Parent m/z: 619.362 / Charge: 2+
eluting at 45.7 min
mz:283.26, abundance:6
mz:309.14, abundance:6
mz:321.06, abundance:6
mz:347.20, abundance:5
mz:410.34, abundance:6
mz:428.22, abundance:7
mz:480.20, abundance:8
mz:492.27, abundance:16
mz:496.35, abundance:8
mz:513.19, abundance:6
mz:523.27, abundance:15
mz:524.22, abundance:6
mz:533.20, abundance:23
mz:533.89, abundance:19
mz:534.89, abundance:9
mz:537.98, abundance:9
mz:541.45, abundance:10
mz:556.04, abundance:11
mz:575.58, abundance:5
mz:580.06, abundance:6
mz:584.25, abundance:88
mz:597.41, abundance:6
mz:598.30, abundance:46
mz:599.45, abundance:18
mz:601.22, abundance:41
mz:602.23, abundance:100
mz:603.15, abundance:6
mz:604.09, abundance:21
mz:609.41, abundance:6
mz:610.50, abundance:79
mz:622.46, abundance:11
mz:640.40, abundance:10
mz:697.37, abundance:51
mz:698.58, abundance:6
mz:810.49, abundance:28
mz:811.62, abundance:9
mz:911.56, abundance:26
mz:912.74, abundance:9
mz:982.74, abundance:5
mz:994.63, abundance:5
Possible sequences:
* GPTATLVPIGSPK [99%]
Modifications: none
Calculated mass: 1236.7078 Da
Cleavages seen: 6 of 12
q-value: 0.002
Precursor neutral mass: 1236.709 Da
Residues the ladder does not order: G1-T3, P8-S11, P12-K13
Annotated peaks:
mz:283.26, abundance:6, label:?
mz:309.14, abundance:6, label:b4-H2O
mz:321.06, abundance:6, label:?
mz:347.20, abundance:5, label:?
mz:410.34, abundance:6, label:b5-H2O
mz:428.22, abundance:7, label:b5
mz:480.20, abundance:8, label:?
mz:492.27, abundance:16, label:y10++
mz:496.35, abundance:8, label:?
mz:513.19, abundance:6, label:?
mz:523.27, abundance:15, label:b6-H2O
mz:524.22, abundance:6, label:b6-H2O isotope
mz:533.20, abundance:23, label:?
mz:533.89, abundance:19, label:?
mz:534.89, abundance:9, label:?
mz:537.98, abundance:9, label:?
mz:541.45, abundance:10, label:?
mz:556.04, abundance:11, label:?
mz:575.58, abundance:5, label:?
mz:580.06, abundance:6, label:?
mz:584.25, abundance:88, label:?
mz:597.41, abundance:6, label:?
mz:598.30, abundance:46, label:y6
mz:599.45, abundance:18, label:y6 isotope
mz:601.22, abundance:41, label:?
mz:602.23, abundance:100, label:?
mz:603.15, abundance:6, label:?
mz:604.09, abundance:21, label:?
mz:609.41, abundance:6, label:?
mz:610.50, abundance:79, label:p-H2O++
mz:622.46, abundance:11, label:b7-H2O
mz:640.40, abundance:10, label:b7
mz:697.37, abundance:51, label:y7
mz:698.58, abundance:6, label:?
mz:810.49, abundance:28, label:y8
mz:811.62, abundance:9, label:y8 isotope
mz:911.56, abundance:26, label:y9
mz:912.74, abundance:9, label:y9 isotope
mz:982.74, abundance:5, label:?
mz:994.63, abundance:5, label:b11

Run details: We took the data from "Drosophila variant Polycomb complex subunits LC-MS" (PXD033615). Experimental condition: organism: Drosophila melanogaster; material: embryo nuclear extract; time: 12 to 24 h embryos; treatment: bait Pcl; genotype: BioTAP-tagged transgenic line; method: BioTAP-XL affinity purification. The sample was digested using trypsin. MS2 fragmentation method: CID. Fragment tolerance: 0.5 m/z.